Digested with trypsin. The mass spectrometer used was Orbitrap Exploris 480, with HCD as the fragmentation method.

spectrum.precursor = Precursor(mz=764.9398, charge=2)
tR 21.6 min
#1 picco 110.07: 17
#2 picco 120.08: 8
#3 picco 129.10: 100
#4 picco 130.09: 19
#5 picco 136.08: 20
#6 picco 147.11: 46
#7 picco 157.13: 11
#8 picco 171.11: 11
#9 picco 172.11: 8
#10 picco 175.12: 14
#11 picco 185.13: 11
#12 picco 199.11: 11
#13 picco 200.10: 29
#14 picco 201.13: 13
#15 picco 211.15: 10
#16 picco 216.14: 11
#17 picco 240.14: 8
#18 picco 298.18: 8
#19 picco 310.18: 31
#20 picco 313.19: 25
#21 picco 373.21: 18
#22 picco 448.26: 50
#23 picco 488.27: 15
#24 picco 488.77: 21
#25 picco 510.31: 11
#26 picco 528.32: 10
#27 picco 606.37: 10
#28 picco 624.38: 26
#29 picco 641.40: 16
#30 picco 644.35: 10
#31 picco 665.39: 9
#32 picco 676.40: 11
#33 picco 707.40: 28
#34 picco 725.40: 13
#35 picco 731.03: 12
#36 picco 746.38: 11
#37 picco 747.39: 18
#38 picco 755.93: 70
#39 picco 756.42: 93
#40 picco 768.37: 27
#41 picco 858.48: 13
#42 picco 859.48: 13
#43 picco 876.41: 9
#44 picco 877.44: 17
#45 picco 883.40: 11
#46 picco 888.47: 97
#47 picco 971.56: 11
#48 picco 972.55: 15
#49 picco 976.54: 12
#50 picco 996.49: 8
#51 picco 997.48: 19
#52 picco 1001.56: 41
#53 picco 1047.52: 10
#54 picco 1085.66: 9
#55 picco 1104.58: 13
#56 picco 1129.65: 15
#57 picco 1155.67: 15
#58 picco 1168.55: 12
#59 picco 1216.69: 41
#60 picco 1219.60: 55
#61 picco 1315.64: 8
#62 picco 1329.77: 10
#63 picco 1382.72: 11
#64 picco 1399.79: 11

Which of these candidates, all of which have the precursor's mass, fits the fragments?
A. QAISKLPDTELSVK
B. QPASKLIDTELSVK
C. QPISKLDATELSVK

A - QAISKLPDTELSVK.

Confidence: near certain, 99%
Fragment ions:
- y1-H2O, 129.10
- y8, 888.47
- precursor-NH3 2+, 756.42
- precursor-H2O 2+, 755.93
- y1, 147.11
- y9, 1001.56
- y11, 1216.69
- b2, 200.10
- b6-NH3, 624.38
- b3, 313.19
- y1-NH3, 130.09
- b6, 641.40
- y10, 1129.65
- int(IS), 201.13
- y6, 676.40
- int(AI-CO), 157.13
- b5-H2O, 510.31
- int(SK), 216.14
- int(AI), 185.13
- b5, 528.32
- y12, 1329.77
- int(LP), 211.15
- y12 2+, 665.39
- a2, 172.11